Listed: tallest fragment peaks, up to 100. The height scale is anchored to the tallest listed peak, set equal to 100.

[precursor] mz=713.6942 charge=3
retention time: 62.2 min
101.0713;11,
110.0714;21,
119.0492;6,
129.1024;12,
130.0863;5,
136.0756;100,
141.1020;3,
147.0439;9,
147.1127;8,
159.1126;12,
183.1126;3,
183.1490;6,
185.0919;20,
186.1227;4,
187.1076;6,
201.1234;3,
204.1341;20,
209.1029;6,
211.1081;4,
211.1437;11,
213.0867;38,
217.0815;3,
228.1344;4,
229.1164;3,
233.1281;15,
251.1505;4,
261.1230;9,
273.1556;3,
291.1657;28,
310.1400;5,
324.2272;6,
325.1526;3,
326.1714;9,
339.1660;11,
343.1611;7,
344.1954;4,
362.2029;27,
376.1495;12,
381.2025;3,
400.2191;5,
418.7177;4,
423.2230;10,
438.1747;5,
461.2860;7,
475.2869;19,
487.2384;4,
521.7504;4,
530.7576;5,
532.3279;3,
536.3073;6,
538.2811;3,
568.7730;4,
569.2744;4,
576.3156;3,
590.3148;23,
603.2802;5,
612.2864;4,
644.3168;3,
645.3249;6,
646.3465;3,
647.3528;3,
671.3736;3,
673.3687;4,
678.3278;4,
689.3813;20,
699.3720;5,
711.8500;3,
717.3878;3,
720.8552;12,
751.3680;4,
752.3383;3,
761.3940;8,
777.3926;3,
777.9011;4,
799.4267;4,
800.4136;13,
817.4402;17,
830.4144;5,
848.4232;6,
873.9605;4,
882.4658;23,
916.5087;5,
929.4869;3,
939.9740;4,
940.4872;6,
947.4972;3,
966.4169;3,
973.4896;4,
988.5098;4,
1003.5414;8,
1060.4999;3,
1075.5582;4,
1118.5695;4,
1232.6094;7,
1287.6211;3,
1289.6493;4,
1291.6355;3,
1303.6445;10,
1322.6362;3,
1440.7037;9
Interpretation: YPDPLIHANDSVQVDIASGK (0.99)
Molecular formula: C94H147N25O32; Monoisotopic mass: 2138.0644 Da; Cleavages seen: 18 of 19; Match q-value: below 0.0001; Protein: Small ribosomal subunit protein eS4 (RpS4, P41042); Residues: 149-168; Taxon: Drosophila melanogaster; Measured neutral mass: 2138.061 Da
Matched peaks:
147.11 y1
204.13 y2
291.17 y3
362.20 y4
475.29 y5
590.31 y6
689.38 y7
817.44 y8
916.51 y9
1003.54 y10
1118.57 y11
1232.61 y12
1303.64 y13
1440.70 y14
720.86 y14^2+
777.39 y15^2+
882.47 y17^2+
939.97 y18^2+
988.51 y19^2+
261.12 b2
376.15 b3
699.37 b6
418.72 b7^2+
568.77 b10^2+
612.29 b11^2+
1322.64 b12
129.10 y1-H2O
130.09 y1-NH3
186.12 y2-H2O
187.11 y2-NH3
273.16 y3-H2O
344.20 y4-H2O
671.37 y7-H2O
799.43 y8-H2O
800.41 y8-NH3
400.22 y8-H2O^2+
711.85 y14-H2O^2+
873.96 y17-NH3^2+
603.28 b11-H2O^2+
233.13 a2
183.15 int. PL-CO
185.09 int. PD-CO
201.12 int. DI-CO
209.10 int. HA
211.14 int. PL
213.09 int. PD
228.13 int. VQ
229.12 int. DI
251.15 int. IH
310.14 int. PDP
324.23 int. PLI
326.17 int. DPL
343.16 int. QVD
423.22 int. PDPL
438.17 int. HAND
461.29 int. PLIH
536.31 int. PDPLI
673.37 int. PDPLIH
101.07 immonium Q
110.07 immonium H
136.08 immonium Y
569.27 b10^2+ isotope
777.90 y15^2+ isotope

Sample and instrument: Organism(s): Drosophila melanogaster. Proteolysis was carried out with trypsin. Instrument: Q Exactive (fragmentation by HCD).